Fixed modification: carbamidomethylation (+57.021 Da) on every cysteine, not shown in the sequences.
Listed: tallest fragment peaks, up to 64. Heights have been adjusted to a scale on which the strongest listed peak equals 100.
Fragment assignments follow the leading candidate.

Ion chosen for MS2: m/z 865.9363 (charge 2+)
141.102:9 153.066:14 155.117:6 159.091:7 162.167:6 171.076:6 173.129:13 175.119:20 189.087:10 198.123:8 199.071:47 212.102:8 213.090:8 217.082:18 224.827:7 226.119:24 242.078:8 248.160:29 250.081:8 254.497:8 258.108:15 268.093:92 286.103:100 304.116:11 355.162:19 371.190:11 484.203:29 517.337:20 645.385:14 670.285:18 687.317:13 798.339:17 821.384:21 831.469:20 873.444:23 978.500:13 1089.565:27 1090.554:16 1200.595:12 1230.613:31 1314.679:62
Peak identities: 286.10 b3-H2O+, 1314.68 y11+, 199.07 b2-H2O+, 484.20 internal PQEE, 248.16 y2+, 1089.57 y9+, 226.12 internal PQ, 831.47 y7+, 517.34 y5+, 355.16 internal PQE, 670.29 internal PQEEW, 217.08 b2+, 798.34 internal PQEEWQ, 258.11 internal QE, 645.39 y6+, 1200.60 y10-NH3+, 304.12 b3+, 189.09 a2+, 198.12 internal PQ-CO, 159.09 immonium W
Proposed sequence: DTSIPQEEWQLGVTK
How sure: 99%
Modified residues: none | Molecular formula: C76H119N19O27 | Backbone bonds with an ion: 8 of 14 | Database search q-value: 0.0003 | Observed mass: 1729.858 Da

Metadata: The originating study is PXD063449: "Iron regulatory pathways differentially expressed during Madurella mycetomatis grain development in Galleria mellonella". The sample was obtained from Madurella mycetomatis. Sample details: strain: MM55; material: mycelia; treatment: iron limitation; time: 7 days; medium: iron-deplete yeast nitrogen base with glucose and glutamine, pH 6.5; extract: SDS lysate, FASP tryptic digest. The enzyme used for digestion was trypsin. Run on Q Exactive, fragmented with HCD.